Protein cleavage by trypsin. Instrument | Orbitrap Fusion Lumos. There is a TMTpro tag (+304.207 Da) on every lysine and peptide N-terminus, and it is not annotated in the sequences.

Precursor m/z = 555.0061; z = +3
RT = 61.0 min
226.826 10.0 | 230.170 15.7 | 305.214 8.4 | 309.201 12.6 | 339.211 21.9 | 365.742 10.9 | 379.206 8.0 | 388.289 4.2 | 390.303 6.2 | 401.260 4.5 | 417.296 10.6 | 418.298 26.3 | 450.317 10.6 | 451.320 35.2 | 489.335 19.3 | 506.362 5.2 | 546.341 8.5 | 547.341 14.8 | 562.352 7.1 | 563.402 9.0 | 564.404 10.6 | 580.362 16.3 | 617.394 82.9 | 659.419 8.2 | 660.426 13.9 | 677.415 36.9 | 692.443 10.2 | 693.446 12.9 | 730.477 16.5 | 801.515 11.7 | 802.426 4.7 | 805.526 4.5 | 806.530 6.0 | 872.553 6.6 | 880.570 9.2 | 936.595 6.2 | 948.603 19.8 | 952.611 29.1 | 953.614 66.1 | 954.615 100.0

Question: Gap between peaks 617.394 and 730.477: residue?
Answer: Spacing 113.083 -> leucine or isoleucine (L/I), residue mass 113.084.

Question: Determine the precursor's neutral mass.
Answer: 1661.996 Da = 3 × (m/z − 1.00728).

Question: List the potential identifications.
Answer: LAQIAANPEK
Estimated confidence: 99%

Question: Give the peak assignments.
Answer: 451.320 = y1, 580.362 = y2, 677.415 = y3, 339.211 = y3(2+), 418.298 = b1, 489.335 = b2, 617.394 = b3, 730.477 = b4, 801.515 = b5, 872.553 = b6, 562.352 = y2-H2O, 390.303 = a1, 305.214 = tag ion